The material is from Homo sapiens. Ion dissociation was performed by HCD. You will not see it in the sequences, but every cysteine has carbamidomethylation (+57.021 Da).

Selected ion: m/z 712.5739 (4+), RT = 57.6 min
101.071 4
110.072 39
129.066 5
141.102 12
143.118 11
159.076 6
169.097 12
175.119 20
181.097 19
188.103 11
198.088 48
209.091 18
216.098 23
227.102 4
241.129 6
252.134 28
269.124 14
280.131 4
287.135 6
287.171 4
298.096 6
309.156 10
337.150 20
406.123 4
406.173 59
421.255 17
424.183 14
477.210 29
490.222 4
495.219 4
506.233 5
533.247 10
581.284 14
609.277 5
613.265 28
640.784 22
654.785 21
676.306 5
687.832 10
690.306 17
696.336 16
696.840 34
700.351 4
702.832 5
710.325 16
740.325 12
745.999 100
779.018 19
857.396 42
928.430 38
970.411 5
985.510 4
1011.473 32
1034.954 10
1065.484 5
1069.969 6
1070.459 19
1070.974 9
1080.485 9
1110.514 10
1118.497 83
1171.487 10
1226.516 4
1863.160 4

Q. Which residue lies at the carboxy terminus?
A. The residue is arginine (R).

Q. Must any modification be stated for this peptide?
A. No, none to report.

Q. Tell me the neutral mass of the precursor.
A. Result 2846.266 Da; calc: (m/z − 1.00728) × 4.

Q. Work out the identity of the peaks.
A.
m/z 101.071: immonium Q
m/z 110.072: immonium H
m/z 129.066: int(AG)
m/z 141.102: int(PA-CO)
m/z 159.076: int(SA)
m/z 169.097: int(PA)
m/z 175.119: y1
m/z 188.103: int(QS-CO)
m/z 198.088: int(QS-H2O)
m/z 209.091: b2-H2O
m/z 216.098: int(QS)
m/z 227.102: b2
m/z 269.124: int(AQS-H2O)
m/z 280.131: b3-H2O
m/z 287.135: int(AQS)
m/z 298.096: int(CH)
m/z 337.150: b4-H2O
m/z 424.183: b5-H2O
m/z 495.219: b6-H2O
m/z 533.247: y8++
m/z 581.284: y4
m/z 613.265: y9++
m/z 710.325: y5
m/z 745.999: y18+++
m/z 779.018: y19+++
m/z 857.396: y6
m/z 928.430: y7
m/z 970.411: y15++
m/z 1065.484: y8
m/z 1069.969: y17++
m/z 1118.497: y18++

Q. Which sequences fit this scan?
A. EPAGSAVPAQSRPCVDCHAFEFMQR
Confidence: 99%
Lower-ranked matches: nothing close